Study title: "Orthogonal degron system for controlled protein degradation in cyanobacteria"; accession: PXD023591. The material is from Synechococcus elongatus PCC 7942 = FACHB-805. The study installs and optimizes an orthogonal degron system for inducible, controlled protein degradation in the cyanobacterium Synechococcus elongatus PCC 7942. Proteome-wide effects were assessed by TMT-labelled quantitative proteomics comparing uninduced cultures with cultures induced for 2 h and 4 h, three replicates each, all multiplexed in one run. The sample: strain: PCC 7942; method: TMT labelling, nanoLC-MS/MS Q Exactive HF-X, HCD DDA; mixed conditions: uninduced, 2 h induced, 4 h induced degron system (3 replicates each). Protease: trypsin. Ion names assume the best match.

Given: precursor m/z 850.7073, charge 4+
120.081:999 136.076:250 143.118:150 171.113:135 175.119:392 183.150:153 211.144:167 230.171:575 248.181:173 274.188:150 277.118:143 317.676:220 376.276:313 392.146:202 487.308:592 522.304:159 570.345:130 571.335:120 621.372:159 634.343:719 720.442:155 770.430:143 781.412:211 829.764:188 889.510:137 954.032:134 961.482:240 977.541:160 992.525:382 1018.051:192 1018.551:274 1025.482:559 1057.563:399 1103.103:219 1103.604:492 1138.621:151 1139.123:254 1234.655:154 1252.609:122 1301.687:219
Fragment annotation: 175.119 is y1 +R; 522.304 is y4 +SFL; 621.372 is y5 +V; 720.442 is y6 +V; 977.541 is y8 +QE; 1018.051 is y15^2; 1103.103 is y17^2 +GI; 1138.621 is y18^2 +A; 487.308 is b3 +(+229.16)-TGV; 634.343 is b4 +M(+15.99); 781.412 is b5 +F; 1025.482 is b7 +ED; 1252.609 is b10 +VAG; 1301.687 is y21-NH3^2; 570.345 is b4-CH4SO; 961.482 is b7-CH4SO; 143.118 is VA-CO internal; 171.113 is VA internal; 277.118 is FE internal; 392.146 is FED internal; 120.081 is immonium F; 230.171 is whole tag; 1018.551 is y15^2 isotope; 1103.604 is y17^2 isotope; 1139.123 is y18^2 isotope
Best match: (+229.16)-TGVM(+15.99)FEDVAGIEEAK(+229.16)EELQEVVSFLR, strong, 90%
Formula: C145[13C]8H245N33[15N]2O49S
Monoisotopic mass: 3398.7685 Da
Precursor error: +9.3 ppm
Cleavages seen: 13 of 25
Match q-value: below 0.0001
Neutral mass: 3398.800 Da